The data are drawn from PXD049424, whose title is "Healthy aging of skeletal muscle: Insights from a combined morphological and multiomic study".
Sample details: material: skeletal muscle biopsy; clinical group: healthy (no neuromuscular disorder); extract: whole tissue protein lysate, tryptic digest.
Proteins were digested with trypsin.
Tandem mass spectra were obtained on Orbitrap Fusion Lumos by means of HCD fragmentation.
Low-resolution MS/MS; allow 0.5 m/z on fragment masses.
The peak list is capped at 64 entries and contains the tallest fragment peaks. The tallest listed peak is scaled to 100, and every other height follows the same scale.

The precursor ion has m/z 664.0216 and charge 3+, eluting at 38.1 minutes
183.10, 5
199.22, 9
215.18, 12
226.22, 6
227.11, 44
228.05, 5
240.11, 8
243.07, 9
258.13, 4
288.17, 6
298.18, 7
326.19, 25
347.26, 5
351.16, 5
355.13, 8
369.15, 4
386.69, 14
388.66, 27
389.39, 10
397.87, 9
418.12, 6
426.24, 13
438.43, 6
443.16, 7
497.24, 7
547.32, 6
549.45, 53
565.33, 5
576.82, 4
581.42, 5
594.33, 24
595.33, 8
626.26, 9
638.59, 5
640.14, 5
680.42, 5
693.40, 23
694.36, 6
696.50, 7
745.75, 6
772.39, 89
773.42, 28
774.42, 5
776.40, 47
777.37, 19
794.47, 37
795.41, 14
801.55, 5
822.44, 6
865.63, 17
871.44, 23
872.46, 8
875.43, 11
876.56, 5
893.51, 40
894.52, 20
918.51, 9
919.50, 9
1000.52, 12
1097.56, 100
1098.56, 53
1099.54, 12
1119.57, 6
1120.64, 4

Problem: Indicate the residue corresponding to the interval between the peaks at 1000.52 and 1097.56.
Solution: Difference 97.04, in line with proline (P) (residue mass 97.05).

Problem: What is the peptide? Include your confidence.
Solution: KPEAPAVTVPEVPQEAAEK
Match confidence: very strong

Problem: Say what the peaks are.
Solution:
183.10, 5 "unknown"
199.22, 9 "unknown"
215.18, 12 "unknown"
226.22, 6 "b2"
227.11, 44 "unknown"
228.05, 5 "unknown"
240.11, 8 "unknown"
243.07, 9 "unknown"
258.13, 4 "y2-H2O"
288.17, 6 "unknown"
298.18, 7 "unknown"
326.19, 25 "unknown"
347.26, 5 "unknown"
351.16, 5 "unknown"
355.13, 8 "b3"
369.15, 4 "unknown"
386.69, 14 "y7^2"
388.66, 27 "unknown"
389.39, 10 "unknown"
397.87, 9 "b8^2"
418.12, 6 "y4"
426.24, 13 "b4"
438.43, 6 "unknown"
443.16, 7 "unknown"
497.24, 7 "unknown"
547.32, 6 "y5"
549.45, 53 "y10^2"
565.33, 5 "unknown"
576.82, 4 "unknown"
581.42, 5 "unknown"
594.33, 24 "b6"
595.33, 8 "b6 M+1"
626.26, 9 "unknown"
638.59, 5 "unknown"
640.14, 5 "unknown"
680.42, 5 "unknown"
693.40, 23 "b7"
694.36, 6 "b7 M+1"
696.50, 7 "unknown"
745.75, 6 "unknown"
772.39, 89 "y7"
773.42, 28 "y7 M+1"
774.42, 5 "unknown"
776.40, 47 "b8-H2O"
777.37, 19 "b8-H2O M+1"
794.47, 37 "b8"
795.41, 14 "b8 M+1"
801.55, 5 "unknown"
822.44, 6 "b16^2"
865.63, 17 "unknown"
871.44, 23 "y8"
872.46, 8 "y8 M+1"
875.43, 11 "unknown"
876.56, 5 "unknown"
893.51, 40 "b9"
894.52, 20 "b9 M+1"
918.51, 9 "unknown"
919.50, 9 "unknown"
1000.52, 12 "y9"
1097.56, 100 "y10"
1098.56, 53 "y10 M+1"
1099.54, 12 "unknown"
1119.57, 6 "b11"
1120.64, 4 "b11 M+1"